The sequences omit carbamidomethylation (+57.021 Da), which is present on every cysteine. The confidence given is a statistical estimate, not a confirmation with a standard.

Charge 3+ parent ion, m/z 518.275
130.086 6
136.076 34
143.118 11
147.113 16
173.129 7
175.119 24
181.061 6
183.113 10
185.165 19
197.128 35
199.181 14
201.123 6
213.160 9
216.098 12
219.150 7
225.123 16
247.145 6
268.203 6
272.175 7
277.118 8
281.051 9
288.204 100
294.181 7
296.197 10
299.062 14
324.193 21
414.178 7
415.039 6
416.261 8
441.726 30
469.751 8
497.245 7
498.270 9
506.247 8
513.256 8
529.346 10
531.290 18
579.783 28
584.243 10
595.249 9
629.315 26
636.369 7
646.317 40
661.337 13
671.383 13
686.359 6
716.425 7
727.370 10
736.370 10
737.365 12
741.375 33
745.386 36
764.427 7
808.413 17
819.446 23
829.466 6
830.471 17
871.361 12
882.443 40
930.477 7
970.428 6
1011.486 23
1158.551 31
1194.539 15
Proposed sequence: VT[-18.0106]LVFEHVDQDLR
Assignment confidence: leaning
Neutral mass: 1551.803 Da
Annotation: 288.204 = y2; 646.317 = y5; 882.443 = y7; 745.386 = y6; 197.128 = internal-T[-18.0106]L; 1158.551 = y9; 441.726 = y7++; 579.783 = y9++; 629.315 = y10++; 175.119 = y1; 1011.486 = y8; 185.165 = internal-LV-CO; 531.290 = y4; 671.383 = b6; 183.113 = b2; 296.197 = b3; 727.370 = y12++; 213.160 = internal-LV; 506.247 = y8++; 277.118 = internal-FE; 414.178 = internal-FEH; 497.245 = y8-H2O++; 219.150 = internal-VF-CO; 247.145 = internal-VF; 268.203 = a3

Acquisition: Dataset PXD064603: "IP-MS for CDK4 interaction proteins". Derived from Homo sapiens. Recorded for this sample: strain: HEK-293T; material: cells; genotype: Flag-CDK4 overexpression; treatment: anti-Flag immunoprecipitation; time: 48 h after transfection; extract: Flag M2-agarose pull-down, SDS-PAGE. The sample was digested using trypsin. Instrument used: Orbitrap Fusion Lumos. Fragmentation used: HCD.